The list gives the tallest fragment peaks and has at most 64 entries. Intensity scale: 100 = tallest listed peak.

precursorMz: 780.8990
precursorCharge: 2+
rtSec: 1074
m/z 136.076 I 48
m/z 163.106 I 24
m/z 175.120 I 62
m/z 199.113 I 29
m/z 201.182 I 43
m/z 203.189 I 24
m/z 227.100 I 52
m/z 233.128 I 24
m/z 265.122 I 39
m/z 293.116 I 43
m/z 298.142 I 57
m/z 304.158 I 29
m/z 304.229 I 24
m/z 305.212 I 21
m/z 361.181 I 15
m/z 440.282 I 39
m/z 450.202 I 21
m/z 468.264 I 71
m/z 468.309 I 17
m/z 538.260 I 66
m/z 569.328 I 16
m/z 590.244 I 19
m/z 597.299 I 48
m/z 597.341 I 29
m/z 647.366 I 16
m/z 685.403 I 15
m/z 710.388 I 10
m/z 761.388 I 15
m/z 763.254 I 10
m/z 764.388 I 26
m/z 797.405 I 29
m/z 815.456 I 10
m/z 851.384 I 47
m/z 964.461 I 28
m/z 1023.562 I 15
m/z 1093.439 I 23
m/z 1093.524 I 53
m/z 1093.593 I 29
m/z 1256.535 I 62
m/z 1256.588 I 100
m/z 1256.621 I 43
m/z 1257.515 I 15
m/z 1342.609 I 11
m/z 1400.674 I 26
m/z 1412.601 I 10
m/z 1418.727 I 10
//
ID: [iTRAQ8plex]-YEISPEAYER, near certain
PTMs: an iTRAQ 8-plex tag on the N-terminus
Chemical formula: C63[13C]7H105N16[15N]O23
Theoretical neutral mass: 1559.7774 Da
Share of listed intensity explained: 36%
Cleavages seen: 6 of 9
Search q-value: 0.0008
Measured neutral mass: 1559.783 Da
Stretches of unproven order: S4-E6, A7-Y8
Matched peaks: {"Imm-Y": 136.076, "y1": 175.120, "y2": 304.158, "whole tag": 305.212, "a1": 440.282, "y3-NH3": 450.202, "b1": 468.264, "y4": 538.260, "a2": 569.328, "internal PEAYE": 590.244, "b3": 710.388, "y7": 851.384, "y8": 964.461, "y9": 1093.524}

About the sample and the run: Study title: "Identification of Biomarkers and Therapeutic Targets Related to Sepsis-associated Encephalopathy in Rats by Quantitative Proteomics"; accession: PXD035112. Species: Rattus norvegicus. Sample conditions: strain: Sprague-Dawley; material: whole brain tissue; time: 24 h after surgery; mixed groups: cecal ligation and puncture sepsis and sham surgery. Protease for the digest: trypsin. Recorded on TripleTOF 5600.